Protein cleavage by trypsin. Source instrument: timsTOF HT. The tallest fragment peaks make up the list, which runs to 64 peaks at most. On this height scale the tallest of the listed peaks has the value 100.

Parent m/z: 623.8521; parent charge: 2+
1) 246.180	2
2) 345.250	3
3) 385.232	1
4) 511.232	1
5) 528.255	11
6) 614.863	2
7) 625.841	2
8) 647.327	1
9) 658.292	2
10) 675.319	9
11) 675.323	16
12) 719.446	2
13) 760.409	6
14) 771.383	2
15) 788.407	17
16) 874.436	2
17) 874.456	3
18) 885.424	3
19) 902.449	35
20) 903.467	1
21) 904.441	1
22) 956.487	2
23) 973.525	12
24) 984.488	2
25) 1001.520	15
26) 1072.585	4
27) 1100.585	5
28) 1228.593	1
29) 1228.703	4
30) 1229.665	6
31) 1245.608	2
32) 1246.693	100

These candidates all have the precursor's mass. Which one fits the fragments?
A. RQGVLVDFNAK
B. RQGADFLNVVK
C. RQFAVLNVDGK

Answer: B
Match counts for b and y ions: 1 for A, 9 for B and 1 for C.

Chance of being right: 99%
Fragment annotation: 246.180 (y_2), 345.250 (y_3), 528.255 (b_5), 647.327 (a_6), 658.292 (b_6-NH3), 675.323 (b_6), 719.446 (y_6), 760.409 (a_7), 771.383 (b_7-NH3), 788.407 (b_7), 874.456 (a_8), 885.424 (b_8-NH3), 902.449 (b_8), 973.525 (a_9), 984.488 (b_9-NH3), 1001.520 (b_9), 1072.585 (y_10-H2O), 1100.585 (b_10), 1246.693 (precursor)